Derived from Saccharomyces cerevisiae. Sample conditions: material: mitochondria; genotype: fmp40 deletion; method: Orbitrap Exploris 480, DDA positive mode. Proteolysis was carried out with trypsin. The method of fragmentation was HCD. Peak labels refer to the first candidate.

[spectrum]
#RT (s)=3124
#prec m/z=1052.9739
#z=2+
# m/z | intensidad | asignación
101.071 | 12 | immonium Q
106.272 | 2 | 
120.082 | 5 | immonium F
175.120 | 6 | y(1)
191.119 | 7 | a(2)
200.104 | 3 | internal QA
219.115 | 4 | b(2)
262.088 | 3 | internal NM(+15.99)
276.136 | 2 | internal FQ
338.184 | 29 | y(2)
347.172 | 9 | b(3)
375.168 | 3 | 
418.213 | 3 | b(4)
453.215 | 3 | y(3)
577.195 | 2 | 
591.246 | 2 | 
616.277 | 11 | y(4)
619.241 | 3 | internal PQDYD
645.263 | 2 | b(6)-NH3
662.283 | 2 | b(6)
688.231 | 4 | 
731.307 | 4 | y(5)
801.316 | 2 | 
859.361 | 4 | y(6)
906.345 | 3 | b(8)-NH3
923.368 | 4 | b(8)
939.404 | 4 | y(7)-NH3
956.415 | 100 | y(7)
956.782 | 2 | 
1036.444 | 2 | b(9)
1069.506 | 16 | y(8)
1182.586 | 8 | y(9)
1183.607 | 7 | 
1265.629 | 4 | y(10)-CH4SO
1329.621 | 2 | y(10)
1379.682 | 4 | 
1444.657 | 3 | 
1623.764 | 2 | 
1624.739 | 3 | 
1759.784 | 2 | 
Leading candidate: AFQADENM(+15.99)LLPQDYDYR
Chance of being right: 99%
Not ruled out: none in contention
Modified residues: oxidation on M8 | Monoisotopic mass: 2103.9208 Da | Explained intensity: 86% | Protein: Mitochondrial translation optimization protein 1 (MTO1, P53070) | Residues: 603-619 | Protein's organism: Saccharomyces cerevisiae | Neutral mass: 2103.933 Da